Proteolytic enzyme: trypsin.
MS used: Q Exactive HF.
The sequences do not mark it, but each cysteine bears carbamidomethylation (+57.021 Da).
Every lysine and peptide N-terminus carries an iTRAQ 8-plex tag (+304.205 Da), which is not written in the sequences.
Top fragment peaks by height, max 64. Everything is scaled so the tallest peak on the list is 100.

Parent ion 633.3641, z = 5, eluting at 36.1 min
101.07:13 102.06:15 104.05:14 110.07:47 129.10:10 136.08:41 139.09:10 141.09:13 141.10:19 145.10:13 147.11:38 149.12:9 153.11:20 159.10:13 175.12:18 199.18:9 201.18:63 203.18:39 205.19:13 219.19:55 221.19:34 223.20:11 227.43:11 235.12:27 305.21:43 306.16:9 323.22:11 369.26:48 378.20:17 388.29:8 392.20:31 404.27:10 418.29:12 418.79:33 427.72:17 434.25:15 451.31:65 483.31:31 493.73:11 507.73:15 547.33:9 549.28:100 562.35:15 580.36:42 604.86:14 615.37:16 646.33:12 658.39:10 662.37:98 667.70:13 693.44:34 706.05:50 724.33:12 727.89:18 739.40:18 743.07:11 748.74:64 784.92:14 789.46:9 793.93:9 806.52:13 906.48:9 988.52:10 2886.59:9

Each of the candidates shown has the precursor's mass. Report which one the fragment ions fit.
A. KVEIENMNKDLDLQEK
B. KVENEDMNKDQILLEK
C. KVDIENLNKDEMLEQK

Answer: B

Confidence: 99%
Fragment matches: {"662.37": "b6²⁺", "451.31": "y1", "748.74": "b11³⁺", "706.05": "b10³⁺", "369.26": "b1²⁺", "305.21": "cleaved tag", "580.36": "y2", "693.44": "y3", "418.79": "b2²⁺", "483.31": "b3²⁺", "727.89": "b7²⁺", "562.35": "y2-H2O", "102.06": "imm E", "104.05": "imm M", "784.92": "b8²⁺", "604.86": "b5²⁺", "101.07": "imm Q", "667.70": "b9³⁺", "806.52": "y4"}